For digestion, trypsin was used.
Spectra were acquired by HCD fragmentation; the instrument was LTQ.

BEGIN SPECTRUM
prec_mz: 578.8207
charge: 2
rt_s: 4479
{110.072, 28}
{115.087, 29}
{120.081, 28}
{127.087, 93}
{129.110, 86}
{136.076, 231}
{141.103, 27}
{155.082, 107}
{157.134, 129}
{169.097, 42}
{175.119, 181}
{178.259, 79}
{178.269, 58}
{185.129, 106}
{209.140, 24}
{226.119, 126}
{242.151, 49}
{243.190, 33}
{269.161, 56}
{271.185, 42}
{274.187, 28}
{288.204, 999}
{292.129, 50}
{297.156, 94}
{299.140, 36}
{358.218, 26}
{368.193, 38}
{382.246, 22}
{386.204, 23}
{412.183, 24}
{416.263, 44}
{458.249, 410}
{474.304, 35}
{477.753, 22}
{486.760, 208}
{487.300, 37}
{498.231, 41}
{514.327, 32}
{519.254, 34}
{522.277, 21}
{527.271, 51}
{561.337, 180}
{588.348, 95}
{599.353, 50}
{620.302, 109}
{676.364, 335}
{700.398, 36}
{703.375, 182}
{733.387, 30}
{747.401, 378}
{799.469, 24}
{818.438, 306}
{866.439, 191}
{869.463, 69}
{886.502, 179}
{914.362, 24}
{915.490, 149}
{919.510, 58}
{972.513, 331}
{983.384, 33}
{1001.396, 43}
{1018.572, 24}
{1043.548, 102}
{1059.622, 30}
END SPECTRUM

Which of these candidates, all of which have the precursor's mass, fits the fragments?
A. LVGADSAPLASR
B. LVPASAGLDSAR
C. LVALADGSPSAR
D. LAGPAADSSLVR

D = LAGPAADSSLVR. Matched b and y ion counts: 3 for A, 3 for B, 3 for C and 15 for D.

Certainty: 99%
Interpreted peaks: 458.25 -> y9++, 747.40 -> y7+, 676.36 -> y6+, 972.51 -> y10+, 818.44 -> y8+, 486.76 -> y10++, 175.12 -> y1+, 561.34 -> y5+, 915.49 -> y9+, 157.13 -> a2+, 226.12 -> int AGP, 155.08 -> int GP, 185.13 -> b2+, 1043.55 -> y11+, 297.16 -> int AGPA, 127.09 -> int GP-CO, 242.15 -> b3+, 169.10 -> int PA, 474.30 -> y4+, 274.19 -> y2+, 141.10 -> int PA-CO, 477.75 -> y10-H2O++, 522.28 -> y11++
Likely co-fragmented peptide: AGYYDTAGALR [z=2] - 288.20 -> y2+, 292.13 -> b3+, 416.26 -> y4+, 487.30 -> y5+, 588.35 -> y6+, 703.38 -> y7+, 866.44 -> y8+